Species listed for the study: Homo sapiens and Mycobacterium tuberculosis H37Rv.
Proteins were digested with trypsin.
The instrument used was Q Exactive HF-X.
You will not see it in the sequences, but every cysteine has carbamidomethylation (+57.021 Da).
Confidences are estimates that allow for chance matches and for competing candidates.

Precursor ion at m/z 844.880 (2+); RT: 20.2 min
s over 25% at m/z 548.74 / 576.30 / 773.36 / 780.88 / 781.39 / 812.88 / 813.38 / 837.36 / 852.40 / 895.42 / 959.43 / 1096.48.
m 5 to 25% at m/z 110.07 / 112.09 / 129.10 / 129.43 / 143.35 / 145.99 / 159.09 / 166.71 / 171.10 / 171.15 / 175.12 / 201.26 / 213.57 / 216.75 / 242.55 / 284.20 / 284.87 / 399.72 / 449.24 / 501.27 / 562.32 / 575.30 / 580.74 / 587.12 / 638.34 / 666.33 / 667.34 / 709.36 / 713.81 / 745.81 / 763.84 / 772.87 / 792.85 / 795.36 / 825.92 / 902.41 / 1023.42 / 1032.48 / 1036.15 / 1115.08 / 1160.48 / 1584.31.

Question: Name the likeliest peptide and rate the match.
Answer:
#1 VVGSWHGEPM(+15.99)PM(+15.99)SSR 99%

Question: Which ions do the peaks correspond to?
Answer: 110.07 = immonium H, 112.09 = immonium R-NH3, 159.09 = immonium W, 171.15 = a2, 175.12 = y1, 548.74 = b10 2+, 580.74 = y10 2+, 638.34 = a6, 666.33 = b6, 713.81 = y13-CH4SO 2+, 745.81 = y13 2+, 773.36 = y7-CH4SO, 812.88 = parent-CH4SO 2+, 813.38 = parent-CH4SO 2+ isotope, 837.36 = y7, 852.40 = b8, 902.41 = y8-CH4SO, 959.43 = y9-CH4SO, 1023.42 = y9, 1032.48 = b10-CH4SO, 1096.48 = b10, 1160.48 = y10